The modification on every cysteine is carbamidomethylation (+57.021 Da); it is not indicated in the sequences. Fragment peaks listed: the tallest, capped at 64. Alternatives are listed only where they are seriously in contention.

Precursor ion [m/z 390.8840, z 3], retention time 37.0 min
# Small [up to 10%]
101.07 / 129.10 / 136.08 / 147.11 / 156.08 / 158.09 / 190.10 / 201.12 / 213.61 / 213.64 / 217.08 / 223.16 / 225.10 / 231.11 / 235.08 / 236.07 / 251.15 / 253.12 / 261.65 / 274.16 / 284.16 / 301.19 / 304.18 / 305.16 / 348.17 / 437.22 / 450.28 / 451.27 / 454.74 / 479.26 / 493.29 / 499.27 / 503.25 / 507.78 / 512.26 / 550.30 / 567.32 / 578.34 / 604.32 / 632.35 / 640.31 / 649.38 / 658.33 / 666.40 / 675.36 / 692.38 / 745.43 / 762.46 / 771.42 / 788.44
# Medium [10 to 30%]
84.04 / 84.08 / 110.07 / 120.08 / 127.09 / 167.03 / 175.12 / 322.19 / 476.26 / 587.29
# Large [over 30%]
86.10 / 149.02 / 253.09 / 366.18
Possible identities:
1) LDHLAQK(+43.01)FR: 0.90
Elemental formula: C52H83N17O14 | Calculated mass: 1169.6305 Da | Matched intensity: 57% | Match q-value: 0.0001 | Source protein: F-actin cross-linking protein (DPMN_090261, A0A9D4KXE1) | Residues whose order the peaks leave open: L1-H3
Annotated peaks: imm Q-NH3 at 84.04; imm L/I at 86.10; imm Q at 101.07; imm H at 110.07; imm F at 120.08; y1-NH3 at 158.09; y1 at 175.12; a2 at 201.12; internal-HL-CO at 223.16; internal-DH-CO at 225.10; internal-HL at 251.15; internal-DH at 253.09; y2-H2O at 304.18; y2-NH3 at 305.16; y2 at 322.19; b3-H2O at 348.17; b3 at 366.18; internal-DHLA at 437.22; a4 at 451.27; y3-NH3 at 476.26; b4 at 479.26; y3 at 493.29; b5 at 550.30; y4-NH3 at 604.32; y5-NH3 at 675.36; y5 at 692.38; y6-NH3 at 788.44

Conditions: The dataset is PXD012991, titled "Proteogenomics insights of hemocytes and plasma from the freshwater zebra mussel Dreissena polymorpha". The sample was taken from Dreissena polymorpha. Proteolysis: trypsin. MS/MS acquired on Q Exactive.